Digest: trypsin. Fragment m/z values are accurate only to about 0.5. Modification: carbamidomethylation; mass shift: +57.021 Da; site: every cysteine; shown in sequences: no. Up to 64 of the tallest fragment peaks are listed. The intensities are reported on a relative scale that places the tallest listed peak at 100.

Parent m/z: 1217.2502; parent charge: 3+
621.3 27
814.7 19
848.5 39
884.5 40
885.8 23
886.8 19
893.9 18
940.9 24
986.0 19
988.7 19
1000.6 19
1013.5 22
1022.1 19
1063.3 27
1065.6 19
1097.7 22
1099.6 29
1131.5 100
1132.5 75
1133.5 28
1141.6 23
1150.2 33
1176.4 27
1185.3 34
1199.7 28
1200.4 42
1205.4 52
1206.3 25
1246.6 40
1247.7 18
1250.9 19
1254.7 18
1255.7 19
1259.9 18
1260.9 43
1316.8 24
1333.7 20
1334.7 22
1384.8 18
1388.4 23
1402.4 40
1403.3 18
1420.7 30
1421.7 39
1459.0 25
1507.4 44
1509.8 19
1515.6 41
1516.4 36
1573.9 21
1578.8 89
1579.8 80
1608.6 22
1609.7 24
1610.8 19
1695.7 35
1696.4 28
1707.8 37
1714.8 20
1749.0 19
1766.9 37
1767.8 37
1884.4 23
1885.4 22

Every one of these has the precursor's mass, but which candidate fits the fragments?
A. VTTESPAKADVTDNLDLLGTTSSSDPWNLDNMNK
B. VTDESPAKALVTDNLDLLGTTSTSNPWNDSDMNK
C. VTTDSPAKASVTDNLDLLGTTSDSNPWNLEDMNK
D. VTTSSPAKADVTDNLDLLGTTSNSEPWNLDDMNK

The answer is VTTESPAKADVTDNLDLLGTTSSSDPWNLDNMNK, option A. Count the b and y ions that match: 20 for A, 1 for B, 7 for C and 5 for D.

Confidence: 0.90
Fragment matches:
- 621.3: y5
- 848.5: y7
- 885.8: b17++
- 940.9: y17++
- 1000.6: b10
- 1063.3: b21-H2O++
- 1099.6: b11
- 1131.5: y9
- 1132.5: y9 isotope
- 1150.2: b23-H2O++
- 1200.4: b12
- 1246.6: y10
- 1247.7: y10 isotope
- 1333.7: y11
- 1420.7: y12
- 1459.0: b28++
- 1507.4: y13
- 1515.6: b29++
- 1608.6: y14
- 1609.7: y14 isotope
- 1695.7: b32++
- 1766.9: y16
- 1767.8: y16 isotope